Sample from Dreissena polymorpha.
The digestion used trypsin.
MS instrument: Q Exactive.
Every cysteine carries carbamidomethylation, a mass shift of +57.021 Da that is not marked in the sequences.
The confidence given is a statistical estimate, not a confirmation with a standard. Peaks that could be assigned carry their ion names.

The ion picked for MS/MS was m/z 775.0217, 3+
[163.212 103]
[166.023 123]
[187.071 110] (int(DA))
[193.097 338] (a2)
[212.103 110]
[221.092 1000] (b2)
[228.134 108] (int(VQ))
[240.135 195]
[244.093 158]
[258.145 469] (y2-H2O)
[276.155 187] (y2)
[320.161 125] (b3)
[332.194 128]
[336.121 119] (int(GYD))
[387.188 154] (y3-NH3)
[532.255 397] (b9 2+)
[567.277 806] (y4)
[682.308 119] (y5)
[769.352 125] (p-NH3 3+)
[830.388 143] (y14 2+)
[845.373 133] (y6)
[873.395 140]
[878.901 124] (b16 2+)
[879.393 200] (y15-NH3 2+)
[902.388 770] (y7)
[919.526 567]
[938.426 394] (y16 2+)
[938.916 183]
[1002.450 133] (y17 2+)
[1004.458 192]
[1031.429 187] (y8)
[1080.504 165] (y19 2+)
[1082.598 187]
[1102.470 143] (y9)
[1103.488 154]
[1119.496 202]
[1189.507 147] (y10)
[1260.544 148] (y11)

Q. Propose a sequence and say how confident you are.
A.
#1 YGVQTDRKDASAEGYDYQEK, 99%

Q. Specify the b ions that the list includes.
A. b2, b3, b9 and b16.

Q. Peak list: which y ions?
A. y2, y4, y5, y6, y7, y8, y9, y10, y11, y14, y16, y17 and y19.

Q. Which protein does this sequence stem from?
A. SH3 domain-containing protein (DPMN_053026, A0A9D4CMY5), residues 237 to 256.